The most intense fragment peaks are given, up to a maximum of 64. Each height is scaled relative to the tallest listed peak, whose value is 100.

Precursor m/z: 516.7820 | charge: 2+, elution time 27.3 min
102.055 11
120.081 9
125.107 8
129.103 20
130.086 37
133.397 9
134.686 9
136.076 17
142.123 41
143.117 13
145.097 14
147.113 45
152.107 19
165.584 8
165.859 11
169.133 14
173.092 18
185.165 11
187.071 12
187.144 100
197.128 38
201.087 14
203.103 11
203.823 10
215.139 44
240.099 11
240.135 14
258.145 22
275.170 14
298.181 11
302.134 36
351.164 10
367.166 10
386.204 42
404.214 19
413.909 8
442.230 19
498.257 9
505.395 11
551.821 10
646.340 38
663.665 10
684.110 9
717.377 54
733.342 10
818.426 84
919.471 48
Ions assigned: 147.113 -> y1 +K, 275.170 -> y2 +Q, 404.214 -> y3 +E, 646.340 -> y5 +EI, 717.377 -> y6 +A, 818.426 -> y7 +T, 919.471 -> y8 +T, 215.139 -> b2 +LT, 129.103 -> y1-18, 130.086 -> y1-17, 258.145 -> y2-17, 386.204 -> y3-18, 197.128 -> b2-18, 498.257 -> b5-18, 187.144 -> a2, 145.097 -> int. TA-28, 173.092 -> int. TA, 201.087 -> int. AE, 203.103 -> int. TT, 302.134 -> int. TAE, 102.055 -> Imm-E
Peptide: LTTAEIEQK (near certain, 99%)
Modified residues: none; Elemental formula: C44H77N11O17; Mass error: -0.4 ppm; Share of listed intensity explained: 69%; Bonds covered: 7 of 8; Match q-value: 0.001; Protein: Large ribosomal subunit protein uL29 (rpmC, V5ISF9); Location: 9-17; Taxon: Bacillus amyloliquefaciens; Specificity: one end was not made by the enzyme; Order taken from the database: E5-I6

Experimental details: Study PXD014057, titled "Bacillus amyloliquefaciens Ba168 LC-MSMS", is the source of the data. Sample species: Bacillus amyloliquefaciens. Recorded for this sample: strain: Ba168 (CGMCC 6462); material: culture supernatant proteins; medium: inorganic nitrogen medium (glucose, ammonium sulfate); time: 72 h; extract: ammonium sulfate precipitate, tryptic digest. Enzyme: trypsin. Acquisition instrument: Q Exactive.